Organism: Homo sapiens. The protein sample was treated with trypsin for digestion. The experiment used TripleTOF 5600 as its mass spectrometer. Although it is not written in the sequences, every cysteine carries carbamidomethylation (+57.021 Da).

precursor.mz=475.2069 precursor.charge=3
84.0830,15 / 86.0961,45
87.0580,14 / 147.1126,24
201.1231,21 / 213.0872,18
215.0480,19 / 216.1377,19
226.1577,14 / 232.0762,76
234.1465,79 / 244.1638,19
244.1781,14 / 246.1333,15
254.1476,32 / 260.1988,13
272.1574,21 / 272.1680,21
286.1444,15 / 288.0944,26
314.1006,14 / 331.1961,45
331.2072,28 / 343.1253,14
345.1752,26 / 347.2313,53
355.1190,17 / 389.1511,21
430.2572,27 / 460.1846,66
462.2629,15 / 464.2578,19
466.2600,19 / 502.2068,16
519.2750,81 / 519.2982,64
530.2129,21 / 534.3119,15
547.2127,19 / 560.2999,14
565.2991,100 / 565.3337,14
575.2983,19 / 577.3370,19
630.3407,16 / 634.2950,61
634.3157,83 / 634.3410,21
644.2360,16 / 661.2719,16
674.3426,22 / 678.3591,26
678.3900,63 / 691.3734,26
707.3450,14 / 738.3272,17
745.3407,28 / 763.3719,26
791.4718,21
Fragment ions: y1 at 147.1126, y2 at 234.1465, y3 at 347.2313, y4 at 462.2629, y5 at 519.2750, y6 at 634.2950, b2 at 232.0762, b4 at 460.1846, b5 at 547.2127, b6 at 661.2719, y2-H2O at 216.1377, y7-H2O at 745.3407, b6-NH3 at 644.2360, internal CID at 389.1511, L/I immonium at 86.0961
Shortlist:
#1 ACIDSNEDGDLSK (0.99)
Precursor error: +3.9 ppm | Matched intensity: 36% | Bond coverage: 10 of 12 | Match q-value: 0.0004 | From protein: Tripeptidyl-peptidase 2 (TPP2, P29144) | Observed mass: 1422.599 Da